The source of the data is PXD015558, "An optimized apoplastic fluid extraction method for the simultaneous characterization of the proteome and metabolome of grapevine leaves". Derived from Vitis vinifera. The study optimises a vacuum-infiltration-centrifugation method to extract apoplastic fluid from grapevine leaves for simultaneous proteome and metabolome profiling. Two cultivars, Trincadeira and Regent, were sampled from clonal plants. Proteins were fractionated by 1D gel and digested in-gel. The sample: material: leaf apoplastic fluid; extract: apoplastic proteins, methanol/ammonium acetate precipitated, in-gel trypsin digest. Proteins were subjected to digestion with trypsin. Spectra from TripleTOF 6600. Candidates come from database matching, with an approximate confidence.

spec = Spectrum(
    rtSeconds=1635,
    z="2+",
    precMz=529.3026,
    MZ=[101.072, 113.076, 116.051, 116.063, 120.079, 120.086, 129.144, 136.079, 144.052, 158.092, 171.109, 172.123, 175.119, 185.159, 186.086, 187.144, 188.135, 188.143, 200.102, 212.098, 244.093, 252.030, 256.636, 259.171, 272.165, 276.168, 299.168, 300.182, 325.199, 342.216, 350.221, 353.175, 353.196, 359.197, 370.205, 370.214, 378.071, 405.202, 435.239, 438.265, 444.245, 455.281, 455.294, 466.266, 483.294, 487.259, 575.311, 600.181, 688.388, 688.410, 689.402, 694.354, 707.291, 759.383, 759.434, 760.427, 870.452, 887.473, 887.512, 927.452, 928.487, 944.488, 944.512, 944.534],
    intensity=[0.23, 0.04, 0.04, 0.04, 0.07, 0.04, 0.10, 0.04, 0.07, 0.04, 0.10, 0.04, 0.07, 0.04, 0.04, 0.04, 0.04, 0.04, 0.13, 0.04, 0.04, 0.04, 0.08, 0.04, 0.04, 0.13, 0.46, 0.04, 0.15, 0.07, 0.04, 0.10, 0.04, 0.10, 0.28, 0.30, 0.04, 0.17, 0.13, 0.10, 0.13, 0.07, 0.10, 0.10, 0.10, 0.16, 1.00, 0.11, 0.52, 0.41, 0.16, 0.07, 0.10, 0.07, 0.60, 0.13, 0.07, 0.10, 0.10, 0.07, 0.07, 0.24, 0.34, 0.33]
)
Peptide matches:
  IGQAIGIETR 99%
Chemical formula: C45H80N14O15
Mass error: -2.0 ppm
Explained intensity: 61%
Cleavages seen: 8 of 9
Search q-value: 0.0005
Marked peaks:
ion	m/z
immonium Q	101.072
y1-NH3+	158.092
b2+	171.109
y1+	175.119
int(GQ)	186.086
int(QA)	200.102
y2+	276.168
b3+	299.168
a4+	342.216
b4-NH3+	353.175
b4+	370.205
y3+	405.202
y8-H2O++	435.239
y8++	444.245
a5+	455.294
b5-NH3+	466.266
b5+	483.294
y5+	575.311
y6+	688.388
y6+ isotope	689.402
y7+	759.434
y7+ isotope	760.427
y8-NH3+	870.452
y8+	887.512
y9-NH3+	927.452
y9+	944.512